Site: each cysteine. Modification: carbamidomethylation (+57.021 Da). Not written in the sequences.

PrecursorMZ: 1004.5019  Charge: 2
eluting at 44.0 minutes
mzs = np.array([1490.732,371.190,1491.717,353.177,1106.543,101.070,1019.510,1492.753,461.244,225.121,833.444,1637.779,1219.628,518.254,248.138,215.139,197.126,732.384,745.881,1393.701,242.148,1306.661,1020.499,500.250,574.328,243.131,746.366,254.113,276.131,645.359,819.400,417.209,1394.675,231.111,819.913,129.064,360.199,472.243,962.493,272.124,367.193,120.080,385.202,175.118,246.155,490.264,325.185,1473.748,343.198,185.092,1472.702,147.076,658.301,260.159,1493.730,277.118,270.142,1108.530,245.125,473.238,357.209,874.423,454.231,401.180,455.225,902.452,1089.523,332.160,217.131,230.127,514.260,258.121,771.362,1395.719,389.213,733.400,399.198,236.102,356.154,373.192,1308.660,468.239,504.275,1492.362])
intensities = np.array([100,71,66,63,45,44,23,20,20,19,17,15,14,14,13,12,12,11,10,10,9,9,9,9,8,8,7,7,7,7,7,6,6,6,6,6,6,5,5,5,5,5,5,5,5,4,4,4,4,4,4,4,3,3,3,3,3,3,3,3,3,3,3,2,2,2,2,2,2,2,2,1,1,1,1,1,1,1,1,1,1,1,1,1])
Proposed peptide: ELQFPSSLSGETSAITNAR
Reliability: very high
Modifications: none; Chemical formula: C85H138N24O32; Calculated mass: 2006.9909 Da; Error: -0.8 ppm; Intensity explained: 71%; Observed mass: 2006.989 Da; Order not shown by the fragments: E1-L2, T12-S13
What each peak is: [(175.118, "y1 +R"), (246.155, "y2 +A"), (360.199, "y3 +N"), (461.244, "y4 +T"), (574.328, "y5 +I"), (645.359, "y6 +A"), (833.444, "y8 +TS"), (962.493, "y9 +E"), (1019.510, "y10 +G"), (1106.543, "y11 +S"), (1219.628, "y12 +L"), (1306.661, "y13 +S"), (1393.701, "y14 +S"), (1490.732, "y15 +P"), (745.881, "y15^2+"), (819.400, "y16^2+ +F"), (243.131, "b2 +EL"), (371.190, "b3 +Q"), (518.254, "b4 +F"), (902.452, "b8"), (473.238, "y9-17^2+"), (1089.523, "y11-17"), (874.423, "y17-18^2+"), (225.121, "b2-18"), (353.177, "b3-18"), (500.250, "b4-18"), (771.362, "b7-18"), (215.139, "a2"), (343.198, "a3"), (490.264, "a4"), (185.092, "internal PS"), (242.148, "internal LQ"), (248.138, "internal QF-28"), (254.113, "internal PSS-18"), (272.124, "internal PSS"), (276.131, "internal QF"), (332.160, "internal FPS"), (389.213, "internal LQF"), (101.070, "imm(Q)"), (120.080, "imm(F)")]

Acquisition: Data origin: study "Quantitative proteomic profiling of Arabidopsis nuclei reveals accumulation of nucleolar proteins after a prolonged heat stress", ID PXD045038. The material is from Arabidopsis thaliana. Recorded for this sample: strain: Col-0; material: seedling nuclei; time: 15-day-old seedlings; medium: MS medium with 1% sucrose; extract: nuclear protein extract. Protein digestion was performed with trypsin. Instrument of acquisition: Q Exactive Plus.